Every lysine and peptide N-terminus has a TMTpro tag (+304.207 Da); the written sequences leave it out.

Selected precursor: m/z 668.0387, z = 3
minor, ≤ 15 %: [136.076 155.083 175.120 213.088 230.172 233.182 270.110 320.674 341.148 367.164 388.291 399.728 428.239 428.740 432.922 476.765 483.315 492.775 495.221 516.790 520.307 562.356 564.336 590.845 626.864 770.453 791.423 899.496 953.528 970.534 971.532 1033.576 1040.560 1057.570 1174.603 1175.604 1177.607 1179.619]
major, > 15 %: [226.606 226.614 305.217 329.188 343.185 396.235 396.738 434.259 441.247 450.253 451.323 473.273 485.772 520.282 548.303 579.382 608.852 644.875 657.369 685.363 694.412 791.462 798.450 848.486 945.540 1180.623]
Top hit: ENHLTASPGPDQK (confident)
Modifications: only the fixed ones | Chemical formula: C74[13C]14H142N20[15N]4O28 | Mass error: +8.3 ppm | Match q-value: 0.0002 | Observed mass: 2001.094 Da | Residues the ladder does not order: none
Explained peaks: 155.083 (PG internal), 213.088 (PD internal), 270.110 (GPD internal), 305.217 (intact tag), 341.148 (PDQ internal), 343.185 (b3(2+)), 367.164 (PGPD internal), 396.235 (y4(2+)), 399.728 (b4(2+)), 434.259 (b1), 441.247 (b5-H2O(2+)), 450.253 (b5(2+)), 451.323 (y1), 473.273 (y6(2+)), 476.765 (b6-H2O(2+)), 485.772 (b6(2+)), 495.221 (PGPDQ internal), 516.790 (y7(2+)), 520.282 (b7-H2O(2+)), 520.307 (a2), 548.303 (b2), 562.356 (y2-NH3), 579.382 (y2), 657.369 (a3), 685.363 (b3), 694.412 (y3), 770.453 (a4), 791.462 (y4), 798.450 (b4), 848.486 (y5), 899.496 (b5), 945.540 (y6), 970.534 (b6), 1057.570 (b7)

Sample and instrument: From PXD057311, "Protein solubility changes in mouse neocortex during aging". The material is from Mus musculus. Sample details: run type: fraction series; material: neocortex; fraction: basic pH fraction 54. Cleavage enzyme: trypsin. The peptide ions were fragmented by HCD; the mass spectrometer was Orbitrap Exploris 480.